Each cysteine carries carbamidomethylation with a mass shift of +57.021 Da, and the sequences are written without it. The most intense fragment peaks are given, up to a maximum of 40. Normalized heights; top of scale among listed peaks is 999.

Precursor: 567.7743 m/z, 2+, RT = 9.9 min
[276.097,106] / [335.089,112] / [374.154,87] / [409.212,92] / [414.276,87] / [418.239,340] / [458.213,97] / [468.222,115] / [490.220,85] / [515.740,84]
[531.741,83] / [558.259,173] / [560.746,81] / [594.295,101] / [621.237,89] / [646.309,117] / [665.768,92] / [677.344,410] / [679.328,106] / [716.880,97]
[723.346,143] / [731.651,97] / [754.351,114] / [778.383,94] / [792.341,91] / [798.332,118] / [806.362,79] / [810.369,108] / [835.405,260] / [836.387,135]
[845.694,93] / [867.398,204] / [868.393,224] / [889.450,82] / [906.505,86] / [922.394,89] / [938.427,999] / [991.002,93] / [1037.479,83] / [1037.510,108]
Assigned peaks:
ion	m/z
y5	594.295
y6	723.346
y7	810.369
y8	867.398
y9	938.427
y10	1037.510
Proposed peptide: PVAGSEGAQYR 0.99
Elemental formula: C48H75N15O17
Theoretical neutral mass: 1133.5465 Da
Intensity explained: 28%
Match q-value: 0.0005
From protein: Testin (TES, Q9UGI8)
Protein's organism: Homo sapiens
Precursor neutral mass: 1133.534 Da
Termini: one end was not made by the enzyme

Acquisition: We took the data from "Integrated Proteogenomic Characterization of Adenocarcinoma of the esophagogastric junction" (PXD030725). Sample origin: Homo sapiens. Sample conditions: material: esophagogastric junction tissue. The enzyme used for digestion was trypsin. Instrument used: autoflex.